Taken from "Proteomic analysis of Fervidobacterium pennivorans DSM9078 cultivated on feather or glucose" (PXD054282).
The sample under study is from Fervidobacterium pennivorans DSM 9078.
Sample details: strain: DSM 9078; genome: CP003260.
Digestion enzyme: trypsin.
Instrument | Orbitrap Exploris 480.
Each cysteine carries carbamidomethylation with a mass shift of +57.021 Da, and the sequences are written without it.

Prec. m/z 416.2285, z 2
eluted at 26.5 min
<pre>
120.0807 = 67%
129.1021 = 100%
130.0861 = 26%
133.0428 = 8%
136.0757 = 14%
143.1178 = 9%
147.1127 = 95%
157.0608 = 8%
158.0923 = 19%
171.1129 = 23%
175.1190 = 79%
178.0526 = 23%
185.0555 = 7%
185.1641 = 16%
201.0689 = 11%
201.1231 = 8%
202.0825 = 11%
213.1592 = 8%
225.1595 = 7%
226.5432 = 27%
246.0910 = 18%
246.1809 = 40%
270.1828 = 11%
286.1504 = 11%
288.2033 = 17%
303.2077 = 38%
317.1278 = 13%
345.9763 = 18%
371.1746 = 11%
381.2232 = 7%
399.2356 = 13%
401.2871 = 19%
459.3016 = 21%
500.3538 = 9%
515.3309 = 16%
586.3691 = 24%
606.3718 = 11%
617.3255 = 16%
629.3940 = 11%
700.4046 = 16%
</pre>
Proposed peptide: MNAVIGAR [98%]
Modified residues: none
Monoisotopic mass: 830.4433 Da
Error: -1.0 ppm
Explained intensity: 24%
From protein: 2,3,4,5-tetrahydropyridine-2,6-dicarboxylate N-acetyltransferase (dapH, H9UAB1)
Observed mass: 830.442 Da
Peptide ends: one end was not made by the enzyme
Stretches of unproven order: V4-A7
Peaks accounted for: 175.1190 [y1], 515.3309 [y5], 586.3691 [y6], 700.4046 [y7], 246.0910 [b2], 317.1278 [b3], 158.0923 [y1-17], 286.1504 [y3-17], 399.2356 [y4-17], 270.1828 [internal-VIG]